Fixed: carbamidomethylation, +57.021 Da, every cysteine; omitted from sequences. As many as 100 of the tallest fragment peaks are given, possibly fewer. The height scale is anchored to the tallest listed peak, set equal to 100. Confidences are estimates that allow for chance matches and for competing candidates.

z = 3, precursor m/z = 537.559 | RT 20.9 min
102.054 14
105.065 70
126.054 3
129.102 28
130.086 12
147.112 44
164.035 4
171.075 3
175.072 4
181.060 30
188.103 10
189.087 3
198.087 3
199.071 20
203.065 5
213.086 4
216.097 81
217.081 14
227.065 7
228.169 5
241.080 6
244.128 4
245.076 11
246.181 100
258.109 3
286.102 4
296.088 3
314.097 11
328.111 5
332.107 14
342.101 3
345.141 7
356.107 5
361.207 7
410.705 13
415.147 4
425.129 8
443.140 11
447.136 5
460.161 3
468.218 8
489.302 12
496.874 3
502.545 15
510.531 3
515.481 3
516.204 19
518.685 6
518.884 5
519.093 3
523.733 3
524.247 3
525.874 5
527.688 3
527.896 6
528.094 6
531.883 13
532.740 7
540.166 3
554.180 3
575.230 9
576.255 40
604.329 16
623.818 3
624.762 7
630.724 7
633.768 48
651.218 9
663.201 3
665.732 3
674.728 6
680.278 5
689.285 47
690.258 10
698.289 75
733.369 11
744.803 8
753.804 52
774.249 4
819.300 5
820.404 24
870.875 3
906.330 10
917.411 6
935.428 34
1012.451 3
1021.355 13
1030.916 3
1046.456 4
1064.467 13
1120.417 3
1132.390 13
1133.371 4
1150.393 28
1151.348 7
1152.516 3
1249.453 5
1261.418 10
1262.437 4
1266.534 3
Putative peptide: SQEDSEDSEDKDVK
Estimated probability: 99%
Not ruled out: -
PTMs: none
Formula: C62H99N17O33
Matched intensity: 68%
Cleavages seen: 12 of 13
Protein: Nuclear ubiquitous casein and cyclin-dependent kinase substrate 1 (NUCKS1, Q9H1E3)
Residues: 54-67
Annotated peaks:
y1 147.112
y2 246.181
y3 361.207
y4 489.302
y5 604.329
y6 733.369
y7 820.404
y7^2 410.705
y8 935.428
y8^2 468.218
y9 1064.467
y9^2 532.740
y10^2 576.255
y11 1266.534
y11^2 633.768
y12^2 698.289
b2 216.097
b3 345.141
b4 460.161
y1-H2O 129.102
y1-NH3 130.086
y2-H2O 228.169
y8-H2O 917.411
y9-H2O 1046.456
y9-H2O^2 523.733
y11-H2O^2 624.762
y12-H2O^2 689.285
y13-NH3^2 753.804
b2-H2O 198.087
b2-NH3 199.071
b3-NH3 328.111
b4-NH3 443.140
b12-NH3^2 674.728
a2 188.103
precursor-NH3^3 531.883
internal DS-CO 175.072
internal SE-CO 189.087
internal DS 203.065
internal SE 217.081
internal ED-H2O 227.065
internal DK 244.128
internal ED 245.076
internal QE 258.109
internal EDS-H2O 314.097
internal EDS 332.107
internal DSED 447.136
E immonium 102.054

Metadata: Sampled organism(s): Homo sapiens. Acquired with HCD fragmentation.